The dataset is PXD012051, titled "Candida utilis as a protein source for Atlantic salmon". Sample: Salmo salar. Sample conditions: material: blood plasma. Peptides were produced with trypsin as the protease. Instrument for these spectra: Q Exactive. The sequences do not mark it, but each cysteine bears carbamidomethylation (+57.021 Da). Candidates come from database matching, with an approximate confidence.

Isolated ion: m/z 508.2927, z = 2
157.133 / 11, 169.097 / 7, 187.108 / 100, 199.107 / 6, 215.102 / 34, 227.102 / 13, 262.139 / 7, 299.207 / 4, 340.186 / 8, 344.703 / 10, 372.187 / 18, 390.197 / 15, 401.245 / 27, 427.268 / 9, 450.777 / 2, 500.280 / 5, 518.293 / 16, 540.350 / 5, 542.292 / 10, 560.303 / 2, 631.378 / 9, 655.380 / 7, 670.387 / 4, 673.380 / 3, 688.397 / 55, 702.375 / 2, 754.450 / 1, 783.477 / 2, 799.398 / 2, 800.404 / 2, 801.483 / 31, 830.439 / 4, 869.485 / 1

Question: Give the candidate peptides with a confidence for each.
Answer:
- DVLGLKQDK (prob. 99%)

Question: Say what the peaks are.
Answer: a2 187.108 | b2 215.102 | y2 262.139 | internal-GLK 299.207 | y6++ 344.703 | y3-H2O 372.187 | y3 390.197 | y7++ 401.245 | internal-GLKQ 427.268 | y8++ 450.777 | y4-H2O 500.280 | y4 518.293 | y5 631.378 | y6-H2O 670.387 | y6 688.397 | b7 754.450 | y7-H2O 783.477 | y7 801.483

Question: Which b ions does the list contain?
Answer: b2 and b7.

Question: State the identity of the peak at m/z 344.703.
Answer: At m/z 344.703 the ion is y6++, which denotes the last 6 residues (GLKQDK), charge 2+.